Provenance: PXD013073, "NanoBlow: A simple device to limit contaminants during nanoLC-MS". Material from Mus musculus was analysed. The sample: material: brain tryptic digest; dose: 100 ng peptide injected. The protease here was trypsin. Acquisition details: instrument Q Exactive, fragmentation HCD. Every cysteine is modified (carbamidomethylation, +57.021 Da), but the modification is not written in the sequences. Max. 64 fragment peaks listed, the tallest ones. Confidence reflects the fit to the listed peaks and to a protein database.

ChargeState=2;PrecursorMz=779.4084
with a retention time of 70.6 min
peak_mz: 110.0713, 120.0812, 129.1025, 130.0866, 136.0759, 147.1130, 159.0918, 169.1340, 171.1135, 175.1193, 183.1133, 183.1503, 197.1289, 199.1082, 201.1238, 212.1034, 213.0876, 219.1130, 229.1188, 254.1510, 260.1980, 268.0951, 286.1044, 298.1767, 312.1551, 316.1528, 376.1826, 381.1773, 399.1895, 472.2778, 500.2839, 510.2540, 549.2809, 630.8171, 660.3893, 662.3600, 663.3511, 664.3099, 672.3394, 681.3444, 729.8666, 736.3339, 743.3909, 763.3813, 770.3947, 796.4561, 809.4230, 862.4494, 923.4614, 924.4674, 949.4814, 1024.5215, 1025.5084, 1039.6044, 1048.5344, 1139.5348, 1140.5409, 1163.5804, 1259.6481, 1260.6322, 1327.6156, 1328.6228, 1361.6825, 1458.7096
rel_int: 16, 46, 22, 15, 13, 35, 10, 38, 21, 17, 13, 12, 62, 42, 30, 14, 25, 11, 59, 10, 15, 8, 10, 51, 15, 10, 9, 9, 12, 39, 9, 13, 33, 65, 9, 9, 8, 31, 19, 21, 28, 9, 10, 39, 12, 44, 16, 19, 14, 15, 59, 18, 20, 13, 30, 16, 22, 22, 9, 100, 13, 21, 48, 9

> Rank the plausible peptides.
{"VPTPN(deam)VSVVDLTCR": "99%"}

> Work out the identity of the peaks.
y11 = 1260.6322 | y11 2+ = 630.8171 | b2 = 197.1289 | y8 = 949.4814 | internal DL = 229.1188 | b3 = 298.1767 | y12 = 1361.6825 | internal PT = 199.1082 | y6 = 763.3813 | a2 = 169.1340 | y4 = 549.2809 | y5 = 664.3099 | internal DL-CO = 201.1238 | y9 = 1048.5344 | y13 2+ = 729.8666 | internal PN(deam) = 213.0876 | y10 = 1163.5804 | y12 2+ = 681.3444 | internal PT-CO = 171.1135 | y7 = 862.4494 | y12-H2O 2+ = 672.3394 | y1 = 175.1193 | internal PN(deam)V = 312.1551 | b5 = 510.2540 | internal PN(deam)VS = 399.1895 | p-H2O 2+ = 770.3947 | y13 = 1458.7096

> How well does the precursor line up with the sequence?
The computed m/z is 779.4007; the error is therefore +9.9 ppm.

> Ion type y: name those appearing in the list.
y1, y4, y5, y6, y7, y8, y9, y10, y11, y12 and y13.